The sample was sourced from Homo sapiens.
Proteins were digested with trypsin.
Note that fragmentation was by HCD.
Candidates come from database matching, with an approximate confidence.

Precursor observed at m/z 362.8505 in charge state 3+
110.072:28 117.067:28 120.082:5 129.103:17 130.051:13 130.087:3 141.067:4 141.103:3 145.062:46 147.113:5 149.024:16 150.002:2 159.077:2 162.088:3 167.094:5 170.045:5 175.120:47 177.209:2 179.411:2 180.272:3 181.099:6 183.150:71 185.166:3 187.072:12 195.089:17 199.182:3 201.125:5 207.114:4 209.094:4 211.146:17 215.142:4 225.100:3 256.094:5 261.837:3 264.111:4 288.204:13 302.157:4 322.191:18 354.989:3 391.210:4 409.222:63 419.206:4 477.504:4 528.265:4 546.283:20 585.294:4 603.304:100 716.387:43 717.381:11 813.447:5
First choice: SGQ[+0.9840]PLGHSFR
Match probability: 99%
Molecular formula: C47H71N15O15
Calculated monoisotopic mass: 1085.5254 Da
Precursor mass error: +3.9 ppm
Matched intensity: 79%
Source protein: Serine/threonine-protein kinase ULK4 (ULK4, Q96C45)
Observed mass: 1085.530 Da
Stretches of unproven order: S1-G2
Fragment ions: y1 at 175.120, y2 at 322.191, y3 at 409.222, y4 at 546.283, y5 at 603.304, y5 2+ at 302.157, y6 at 716.387, y7 at 813.447, b2 at 145.062, y3-H2O at 391.210, y4-H2O at 528.265, y5-H2O at 585.294, b3-H2O at 256.094, a2 at 117.067, int(GQ[+0.9840]-CO) at 159.077, int(GH-CO) at 167.094, int(PL-CO) at 183.150, int(GQ[+0.9840]) at 187.072, int(GH) at 195.089, int(PL) at 211.146, int(HS) at 225.100, immonium H at 110.072, immonium F at 120.082